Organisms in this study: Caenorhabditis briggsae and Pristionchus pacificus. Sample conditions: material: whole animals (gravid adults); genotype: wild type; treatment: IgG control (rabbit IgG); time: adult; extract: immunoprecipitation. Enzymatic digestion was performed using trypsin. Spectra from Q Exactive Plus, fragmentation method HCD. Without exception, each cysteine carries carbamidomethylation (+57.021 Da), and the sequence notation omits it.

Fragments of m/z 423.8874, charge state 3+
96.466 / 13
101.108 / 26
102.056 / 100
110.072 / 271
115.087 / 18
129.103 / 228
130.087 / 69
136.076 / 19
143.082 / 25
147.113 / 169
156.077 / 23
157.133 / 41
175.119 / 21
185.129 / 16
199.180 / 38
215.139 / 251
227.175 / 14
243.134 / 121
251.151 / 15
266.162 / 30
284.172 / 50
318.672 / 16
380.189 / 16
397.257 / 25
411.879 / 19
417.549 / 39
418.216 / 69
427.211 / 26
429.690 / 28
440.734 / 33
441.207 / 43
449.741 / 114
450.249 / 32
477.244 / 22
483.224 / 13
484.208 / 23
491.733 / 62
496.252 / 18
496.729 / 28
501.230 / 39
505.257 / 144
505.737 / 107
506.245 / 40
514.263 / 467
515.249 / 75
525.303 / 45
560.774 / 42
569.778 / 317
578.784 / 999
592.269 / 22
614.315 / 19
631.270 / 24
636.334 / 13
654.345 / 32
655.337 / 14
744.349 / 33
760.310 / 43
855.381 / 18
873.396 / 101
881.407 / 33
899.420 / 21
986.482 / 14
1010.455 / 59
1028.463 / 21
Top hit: IEESREELHK (prob. 99%)
Molecular formula: C53H88N16O20; Precursor error: +3.4 ppm; Bonds covered: 8 of 9; Source protein: ADP-ribosylation factor (arf-3, A8XRF4); Residues: 100-109; Protein's organism: Caenorhabditis briggsae; Order taken from the database: S4-R5
Fragment matches:
578.78 → y9++
514.26 → y8++
569.78 → y9-H2O++
110.07 → H immonium
215.14 → a2
129.10 → y1-H2O
147.11 → y1
505.26 → y8-H2O++
243.13 → b2
449.74 → y7++
873.40 → b7
102.06 → E immonium
130.09 → y1-NH3
284.17 → y2
744.35 → b6
440.73 → y7-H2O++
266.16 → y2-H2O
101.11 → K immonium
397.26 → y3
855.38 → b7-H2O
251.15 → int(LH)
655.34 → y5
986.48 → b8